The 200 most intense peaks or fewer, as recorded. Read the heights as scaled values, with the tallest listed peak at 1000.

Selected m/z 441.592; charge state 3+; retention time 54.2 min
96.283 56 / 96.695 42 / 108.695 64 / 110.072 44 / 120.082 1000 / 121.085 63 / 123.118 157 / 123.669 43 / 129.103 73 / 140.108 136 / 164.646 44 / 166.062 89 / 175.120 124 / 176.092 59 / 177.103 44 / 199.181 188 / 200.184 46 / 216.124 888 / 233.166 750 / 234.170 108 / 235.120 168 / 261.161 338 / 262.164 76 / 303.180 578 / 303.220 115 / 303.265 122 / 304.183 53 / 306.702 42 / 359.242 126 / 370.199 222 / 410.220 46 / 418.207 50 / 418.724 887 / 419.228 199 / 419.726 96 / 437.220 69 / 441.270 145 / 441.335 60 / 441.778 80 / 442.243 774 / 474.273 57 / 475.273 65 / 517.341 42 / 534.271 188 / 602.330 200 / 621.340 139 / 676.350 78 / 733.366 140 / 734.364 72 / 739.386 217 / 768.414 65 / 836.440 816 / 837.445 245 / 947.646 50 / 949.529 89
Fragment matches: 120.082 = imm. F | 418.724 = y6++ | 836.440 = y6 | 233.166 = a2 | 303.180 = y2 | 261.161 = b2 | 837.445 = y6 isotope | 370.199 = y5++ | 739.386 = y5 | 602.330 = y4 | 419.228 = y6++ isotope | 534.271 = int. PHK(+56.03)D | 235.120 = int. PH | 175.120 = y1 | 234.170 = a2 isotope | 419.726 = y6++ 2nd isotope | 949.529 = y7 | 262.164 = b2 isotope | 437.220 = int. HK(+56.03)D | 121.085 = imm. F isotope | 304.183 = y2 isotope | 418.207 = y3 | 110.072 = imm. H
Putative IDs: {"LFLLPHK(+56.03)DQR": "strong, 90%"}
Modifications: propionylation on K7
Cleavages seen: 8 of 9
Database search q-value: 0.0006
Protein: FACT complex subunit SSRP1 (SSRP1, Q08945)
Precursor neutral mass: 1321.754 Da

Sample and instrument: Organism of origin: Homo sapiens. Recorded for this sample: strain: U2OS; material: cells (histone gel bands from total extract). Digestion protease: trypsin. MS instrument: Q Exactive HF | fragmentation: HCD.